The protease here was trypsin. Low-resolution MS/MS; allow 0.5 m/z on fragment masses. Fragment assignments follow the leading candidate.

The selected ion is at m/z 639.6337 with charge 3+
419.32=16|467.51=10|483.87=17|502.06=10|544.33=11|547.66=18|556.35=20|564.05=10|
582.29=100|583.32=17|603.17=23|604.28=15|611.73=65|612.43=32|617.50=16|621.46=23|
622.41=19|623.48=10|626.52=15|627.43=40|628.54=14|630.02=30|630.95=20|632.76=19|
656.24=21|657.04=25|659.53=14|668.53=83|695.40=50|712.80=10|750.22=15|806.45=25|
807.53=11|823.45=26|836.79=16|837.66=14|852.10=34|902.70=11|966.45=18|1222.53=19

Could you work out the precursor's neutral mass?
Multiplying (m/z − 1.00728) by 3 gives a neutral mass of 1915.879 Da.

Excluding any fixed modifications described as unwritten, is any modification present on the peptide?
Yes. Modification list: carbamidomethylation on C8.

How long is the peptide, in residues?
15 residues.

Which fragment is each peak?
y3 (419.32), y4 (582.29), y5 (695.40), y6 (823.45), y8 2+ (556.35), y9 2+ (630.02), b5 (544.33), b7 (806.45), b8 (966.45), b8 2+ (483.87), b10 (1222.53), b10 2+ (611.73), b11 2+ (668.53), b12 2+ (750.22), b11-H2O 2+ or b6 (659.53), y4 isotope (583.32)

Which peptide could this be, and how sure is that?
YPGLLDFC(+57.02)QQLYDER
Reliability: near certain, 99%

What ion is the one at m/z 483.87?
Ion: b8 2+. m/z: 483.87. Corresponds to the first 8 residues (YPGLLDFC), charge 2+.

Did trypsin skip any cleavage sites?
Count: 0.